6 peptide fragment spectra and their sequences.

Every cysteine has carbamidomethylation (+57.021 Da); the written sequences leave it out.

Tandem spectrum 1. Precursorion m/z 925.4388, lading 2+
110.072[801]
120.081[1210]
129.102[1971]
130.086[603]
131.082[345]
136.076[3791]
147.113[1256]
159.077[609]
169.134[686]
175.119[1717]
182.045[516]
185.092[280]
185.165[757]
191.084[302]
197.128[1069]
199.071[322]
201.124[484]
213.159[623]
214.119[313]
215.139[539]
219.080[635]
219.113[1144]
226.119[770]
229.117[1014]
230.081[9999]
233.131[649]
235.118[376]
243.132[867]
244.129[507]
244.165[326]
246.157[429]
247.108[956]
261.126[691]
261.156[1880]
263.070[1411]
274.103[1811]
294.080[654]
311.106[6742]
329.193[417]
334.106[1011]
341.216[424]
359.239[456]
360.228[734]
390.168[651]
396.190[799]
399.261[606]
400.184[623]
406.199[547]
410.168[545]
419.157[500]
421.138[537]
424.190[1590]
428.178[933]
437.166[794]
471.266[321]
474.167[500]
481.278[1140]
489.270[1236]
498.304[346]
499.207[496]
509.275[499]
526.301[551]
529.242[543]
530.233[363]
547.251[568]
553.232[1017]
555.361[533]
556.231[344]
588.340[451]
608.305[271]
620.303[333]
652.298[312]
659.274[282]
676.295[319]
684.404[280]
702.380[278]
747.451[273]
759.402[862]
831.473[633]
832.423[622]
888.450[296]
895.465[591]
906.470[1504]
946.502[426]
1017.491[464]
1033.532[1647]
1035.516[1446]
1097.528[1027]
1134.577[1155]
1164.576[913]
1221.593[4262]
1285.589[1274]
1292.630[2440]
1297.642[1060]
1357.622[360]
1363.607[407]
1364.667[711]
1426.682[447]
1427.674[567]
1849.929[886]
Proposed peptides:
1. YM(ox)IEYVEFGNVEVNK	near certain
Formula: C84H124N18O27S | Neutral mass: 1848.863 Da
Assignments:
m/z 120.081: immonium F
m/z 129.102: y1-H2O
m/z 130.086: y1-NH3
m/z 136.076: immonium Y
m/z 147.113: y1
m/z 244.129: y2-NH3
m/z 247.108: b2-CH4SO
m/z 261.156: y2
m/z 311.106: b2
m/z 360.228: y3
m/z 390.168: int M(ox)IE
m/z 396.190: a3
m/z 400.184: int GNVE
m/z 406.199: int IEY
m/z 424.190: b3
m/z 489.270: y4
m/z 553.232: b4
m/z 588.340: y5
m/z 652.298: b5-CH4SO
m/z 702.380: y6
m/z 759.402: y7
m/z 888.450: y8-H2O
m/z 906.470: y8
m/z 1017.491: y9-H2O
m/z 1035.516: y9
m/z 1134.577: y10
m/z 1297.642: y11
m/z 1426.682: y12
m/z 1427.674: y12 13C

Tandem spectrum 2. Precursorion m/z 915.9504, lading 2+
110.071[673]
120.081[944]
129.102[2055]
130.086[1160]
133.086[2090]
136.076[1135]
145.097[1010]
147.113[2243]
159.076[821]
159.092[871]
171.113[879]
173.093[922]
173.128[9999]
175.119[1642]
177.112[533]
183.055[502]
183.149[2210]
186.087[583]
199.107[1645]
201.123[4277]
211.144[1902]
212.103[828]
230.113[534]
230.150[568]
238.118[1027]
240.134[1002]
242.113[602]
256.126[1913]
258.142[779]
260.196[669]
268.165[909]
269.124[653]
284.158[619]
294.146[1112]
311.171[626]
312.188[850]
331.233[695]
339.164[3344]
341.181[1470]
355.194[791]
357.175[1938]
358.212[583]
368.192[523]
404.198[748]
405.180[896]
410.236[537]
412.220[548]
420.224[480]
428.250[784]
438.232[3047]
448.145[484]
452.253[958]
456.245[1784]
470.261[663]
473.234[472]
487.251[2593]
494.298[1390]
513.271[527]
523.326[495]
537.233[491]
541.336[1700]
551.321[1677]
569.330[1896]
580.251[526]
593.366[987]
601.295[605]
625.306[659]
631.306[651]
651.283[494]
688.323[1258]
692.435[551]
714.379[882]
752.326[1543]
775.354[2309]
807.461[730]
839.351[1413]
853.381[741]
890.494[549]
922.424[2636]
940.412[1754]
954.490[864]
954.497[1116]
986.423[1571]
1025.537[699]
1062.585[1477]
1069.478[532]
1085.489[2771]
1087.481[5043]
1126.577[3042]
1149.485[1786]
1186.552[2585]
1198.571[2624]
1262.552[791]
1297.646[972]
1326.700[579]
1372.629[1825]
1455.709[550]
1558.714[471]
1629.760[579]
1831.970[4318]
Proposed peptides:
1. LPTGTVLYFSGGTDQM(ox)K	near certain
Formula: C81H127N19O27S | Source protein: La protein homolog (LOC118273541, A0A2H1VAV5) | Species: Spodoptera frugiperda | Neutral mass: 1829.886 Da
Assignments:
m/z 120.081: immonium F
m/z 129.102: y1-H2O
m/z 130.086: y1-NH3
m/z 136.076: immonium Y
m/z 147.113: y1
m/z 183.149: a2
m/z 211.144: b2
m/z 230.150: y2-CH4SO
m/z 294.146: y2
m/z 312.188: b3
m/z 404.198: y3-H2O
m/z 405.180: y3-NH3
m/z 452.253: b5-H2O
m/z 470.261: b5
m/z 473.234: y4-CH4SO
m/z 537.233: y4
m/z 541.336: a6
m/z 551.321: b6-H2O
m/z 569.330: b6
m/z 631.306: y6-CH4SO
m/z 688.323: y7-CH4SO
m/z 752.326: y7
m/z 775.354: y8-CH4SO
m/z 839.351: y8
m/z 922.424: y9-CH4SO
m/z 986.423: y9
m/z 1085.489: y10-CH4SO
m/z 1149.485: y10
m/z 1198.571: y11-CH4SO
m/z 1297.646: y12-CH4SO
m/z 1455.709: y14-CH4SO

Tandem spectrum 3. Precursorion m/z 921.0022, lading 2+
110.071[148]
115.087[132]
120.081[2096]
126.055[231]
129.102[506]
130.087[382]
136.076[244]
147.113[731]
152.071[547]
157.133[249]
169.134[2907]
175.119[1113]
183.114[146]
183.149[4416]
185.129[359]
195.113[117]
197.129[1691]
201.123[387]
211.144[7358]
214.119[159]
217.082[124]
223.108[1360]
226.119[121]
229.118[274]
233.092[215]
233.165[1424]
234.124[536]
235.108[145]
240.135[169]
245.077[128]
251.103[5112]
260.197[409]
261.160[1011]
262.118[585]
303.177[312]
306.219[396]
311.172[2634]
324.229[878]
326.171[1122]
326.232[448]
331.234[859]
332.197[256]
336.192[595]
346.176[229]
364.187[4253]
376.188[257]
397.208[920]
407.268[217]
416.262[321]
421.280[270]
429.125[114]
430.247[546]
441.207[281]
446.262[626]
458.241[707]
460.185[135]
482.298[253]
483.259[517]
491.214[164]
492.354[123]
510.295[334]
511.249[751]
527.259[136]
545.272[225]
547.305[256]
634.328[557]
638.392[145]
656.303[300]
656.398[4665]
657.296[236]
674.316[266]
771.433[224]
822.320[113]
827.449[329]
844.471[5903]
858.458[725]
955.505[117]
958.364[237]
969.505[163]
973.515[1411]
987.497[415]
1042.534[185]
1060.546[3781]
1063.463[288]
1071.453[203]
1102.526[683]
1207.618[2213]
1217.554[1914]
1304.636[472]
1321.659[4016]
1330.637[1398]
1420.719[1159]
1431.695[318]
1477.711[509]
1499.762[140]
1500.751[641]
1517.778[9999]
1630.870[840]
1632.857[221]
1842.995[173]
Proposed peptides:
1. IPIPVNFSEPLSMLQR	near certain
Formula: C84H137N21O23S | Neutral mass: 1839.990 Da
Assignments:
m/z 120.081: immonium F
m/z 169.134: int PV-CO
m/z 175.119: y1
m/z 183.114: int LS-H2O
m/z 183.149: a2
m/z 197.129: int PV
m/z 201.123: int LS
m/z 211.144: b2
m/z 214.119: int VN
m/z 217.082: int SE
m/z 234.124: int NF-CO
m/z 235.108: int FS
m/z 262.118: int NF
m/z 303.177: y2
m/z 306.219: b3-H2O
m/z 311.172: int PVN
m/z 324.229: b3
m/z 407.268: int PIPV
m/z 416.262: y3
m/z 421.280: b4
m/z 458.241: int PVNF
m/z 545.272: int PVNFS
m/z 547.305: y4
m/z 634.328: y5
m/z 674.316: int PVNFSE
m/z 827.449: y7-NH3
m/z 844.471: y7
m/z 955.505: y8-H2O
m/z 973.515: y8
m/z 1042.534: y9-H2O
m/z 1060.546: y9
m/z 1207.618: y10
m/z 1304.636: y11-NH3
m/z 1321.659: y11
m/z 1420.719: y12
m/z 1499.762: y13-H2O
m/z 1500.751: y13-NH3
m/z 1517.778: y13
m/z 1630.870: y14

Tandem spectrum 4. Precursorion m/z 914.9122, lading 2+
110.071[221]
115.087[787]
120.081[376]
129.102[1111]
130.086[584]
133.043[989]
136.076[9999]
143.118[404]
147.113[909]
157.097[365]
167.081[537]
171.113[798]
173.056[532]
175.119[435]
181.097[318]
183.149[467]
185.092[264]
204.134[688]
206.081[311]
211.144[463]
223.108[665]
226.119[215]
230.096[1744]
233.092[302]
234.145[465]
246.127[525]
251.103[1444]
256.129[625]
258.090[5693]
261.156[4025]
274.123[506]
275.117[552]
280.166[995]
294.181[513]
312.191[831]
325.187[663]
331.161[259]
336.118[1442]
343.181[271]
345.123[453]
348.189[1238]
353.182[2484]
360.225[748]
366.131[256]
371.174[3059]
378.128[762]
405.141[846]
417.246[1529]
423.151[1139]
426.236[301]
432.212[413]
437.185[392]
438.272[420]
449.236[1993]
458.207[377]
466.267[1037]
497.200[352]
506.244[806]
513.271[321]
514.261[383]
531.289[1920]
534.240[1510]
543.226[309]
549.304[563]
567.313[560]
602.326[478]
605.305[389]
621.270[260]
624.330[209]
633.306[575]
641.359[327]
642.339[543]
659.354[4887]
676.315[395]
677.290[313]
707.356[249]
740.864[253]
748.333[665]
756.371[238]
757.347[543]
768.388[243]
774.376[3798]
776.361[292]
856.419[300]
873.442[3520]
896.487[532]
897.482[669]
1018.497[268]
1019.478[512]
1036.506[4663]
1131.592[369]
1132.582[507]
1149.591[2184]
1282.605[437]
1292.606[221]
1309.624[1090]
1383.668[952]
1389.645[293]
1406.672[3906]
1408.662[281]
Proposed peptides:
1. GDYSPCLYVDGANGVGGK	near certain
Formula: C78H117N21O28S | Neutral mass: 1827.810 Da
Assignments:
m/z 129.102: y1-H2O
m/z 130.086: y1-NH3
m/z 133.043: immonium C(cam)
m/z 136.076: immonium Y
m/z 147.113: y1
m/z 157.097: int GV
m/z 167.081: int SP-H2O
m/z 173.056: b2
m/z 185.092: int SP
m/z 204.134: y2
m/z 223.108: int YS-CO
m/z 230.096: int PC-CO
m/z 233.092: int YS-H2O
m/z 246.127: int CL-CO
m/z 251.103: int YS
m/z 258.090: int PC
m/z 261.156: y3
m/z 274.123: int CL
m/z 336.118: b3
m/z 345.123: int SPC
m/z 360.225: y4
m/z 366.131: int DYS
m/z 371.174: int PCL
m/z 405.141: b4-H2O
m/z 417.246: y5
m/z 423.151: b4
m/z 437.185: int CLY
m/z 458.207: int SPCL
m/z 514.261: y6-NH3
m/z 531.289: y6
m/z 534.240: int PCLY
m/z 602.326: y7
m/z 633.306: int PCLYV
m/z 659.354: y8
m/z 748.333: int PCLYVD
m/z 756.371: y9-H2O
m/z 757.347: y9-NH3
m/z 774.376: y9
m/z 856.419: y10-NH3
m/z 873.442: y10
m/z 1018.497: y11-H2O
m/z 1019.478: y11-NH3
m/z 1036.506: y11
m/z 1149.591: y12
m/z 1292.606: y13-NH3
m/z 1309.624: y13
m/z 1389.645: y14-NH3
m/z 1406.672: y14

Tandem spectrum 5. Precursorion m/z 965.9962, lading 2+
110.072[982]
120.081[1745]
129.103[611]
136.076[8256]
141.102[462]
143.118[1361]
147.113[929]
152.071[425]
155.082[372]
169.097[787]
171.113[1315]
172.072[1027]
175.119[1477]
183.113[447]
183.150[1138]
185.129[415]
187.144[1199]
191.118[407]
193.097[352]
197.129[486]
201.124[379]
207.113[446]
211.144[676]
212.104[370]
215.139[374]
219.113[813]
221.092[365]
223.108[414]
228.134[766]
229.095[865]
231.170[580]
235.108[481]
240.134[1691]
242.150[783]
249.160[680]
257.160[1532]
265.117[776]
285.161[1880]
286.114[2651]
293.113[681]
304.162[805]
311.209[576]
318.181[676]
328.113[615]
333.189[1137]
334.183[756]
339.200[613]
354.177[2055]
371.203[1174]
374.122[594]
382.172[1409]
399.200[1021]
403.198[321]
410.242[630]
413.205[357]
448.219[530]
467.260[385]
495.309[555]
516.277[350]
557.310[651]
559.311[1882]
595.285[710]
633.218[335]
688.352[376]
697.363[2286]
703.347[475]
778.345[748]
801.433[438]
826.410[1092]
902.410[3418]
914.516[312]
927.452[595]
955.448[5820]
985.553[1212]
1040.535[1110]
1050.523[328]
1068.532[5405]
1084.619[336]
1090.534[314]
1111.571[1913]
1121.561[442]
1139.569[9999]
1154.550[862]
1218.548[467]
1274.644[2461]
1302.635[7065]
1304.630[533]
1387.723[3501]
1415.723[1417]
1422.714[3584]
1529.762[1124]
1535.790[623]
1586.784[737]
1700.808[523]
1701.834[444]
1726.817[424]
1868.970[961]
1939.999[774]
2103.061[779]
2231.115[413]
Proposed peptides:
1. RQPLSDEEIAYINGGGIV	near certain
Formula: C84H135N23O29 | Neutral mass: 1929.978 Da
Assignments:
m/z 136.076: immonium Y
m/z 172.072: int GGG
m/z 228.134: int GGI
m/z 229.095: int NGG
m/z 231.170: y2
m/z 286.114: int NGGG
m/z 339.200: int QPL
m/z 374.122: int DEE
m/z 413.205: int PLSD
m/z 448.219: int YING
m/z 495.309: b4
m/z 516.277: y6
m/z 697.363: b6
m/z 826.410: b7
m/z 927.452: a8
m/z 955.448: b8
m/z 1040.535: a9
m/z 1050.523: b9-H2O
m/z 1068.532: b9
m/z 1111.571: a10
m/z 1121.561: b10-H2O
m/z 1139.569: b10
m/z 1274.644: a11
m/z 1302.635: b11
m/z 1387.723: a12
m/z 1415.723: b12
m/z 1529.762: b13
m/z 1586.784: b14

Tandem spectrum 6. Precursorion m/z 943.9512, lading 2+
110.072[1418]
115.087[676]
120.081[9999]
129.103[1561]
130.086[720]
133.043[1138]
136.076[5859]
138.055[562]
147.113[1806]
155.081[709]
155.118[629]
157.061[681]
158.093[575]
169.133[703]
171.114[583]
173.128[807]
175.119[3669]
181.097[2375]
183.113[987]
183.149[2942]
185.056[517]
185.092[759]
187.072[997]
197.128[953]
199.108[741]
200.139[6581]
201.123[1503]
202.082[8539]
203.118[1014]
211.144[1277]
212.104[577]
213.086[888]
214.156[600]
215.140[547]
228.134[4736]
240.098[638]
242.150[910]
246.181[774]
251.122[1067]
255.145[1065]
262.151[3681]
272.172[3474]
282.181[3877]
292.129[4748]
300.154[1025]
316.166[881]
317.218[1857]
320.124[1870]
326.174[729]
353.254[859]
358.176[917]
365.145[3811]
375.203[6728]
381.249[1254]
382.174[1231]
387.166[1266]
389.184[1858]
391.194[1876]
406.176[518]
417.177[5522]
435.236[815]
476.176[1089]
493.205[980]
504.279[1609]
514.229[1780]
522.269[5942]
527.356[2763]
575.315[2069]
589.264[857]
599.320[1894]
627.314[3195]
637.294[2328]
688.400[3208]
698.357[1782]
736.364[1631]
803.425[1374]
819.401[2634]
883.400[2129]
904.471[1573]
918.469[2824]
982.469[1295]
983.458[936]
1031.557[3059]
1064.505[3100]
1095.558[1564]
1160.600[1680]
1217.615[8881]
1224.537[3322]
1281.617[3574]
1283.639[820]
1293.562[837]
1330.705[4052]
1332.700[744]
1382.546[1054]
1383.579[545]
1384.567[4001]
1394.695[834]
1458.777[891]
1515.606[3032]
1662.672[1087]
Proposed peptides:
1. SNYQLGELVM(ox)VDSYPR	near certain
Formula: C82H127N21O28S | Neutral mass: 1885.888 Da
Assignments:
m/z 136.076: immonium Y
m/z 158.093: y1-NH3
m/z 175.119: y1
m/z 185.056: b2-NH3
m/z 202.082: b2
m/z 255.145: y2-NH3
m/z 272.172: y2
m/z 300.154: int LGE
m/z 365.145: b3
m/z 406.176: int NYQ
m/z 435.236: y3
m/z 476.176: b4-NH3
m/z 493.205: b4
m/z 522.269: y4
m/z 589.264: b5-NH3
m/z 637.294: y5
m/z 736.364: y6
m/z 819.401: y7-CH4SO
m/z 883.400: y7
m/z 918.469: y8-CH4SO
m/z 982.469: y8
m/z 1031.557: y9-CH4SO
m/z 1095.558: y9
m/z 1160.600: y10-CH4SO
m/z 1217.615: y11-CH4SO
m/z 1281.617: y11
m/z 1330.705: y12-CH4SO
m/z 1394.695: y12

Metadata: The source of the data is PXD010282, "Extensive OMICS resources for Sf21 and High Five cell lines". Species listed for the study: Spodoptera frugiperda and Trichoplusia ni. The digesting enzyme was trypsin. Processing: isotope clusters collapsed and converted to charge 1; other peaks left as measured.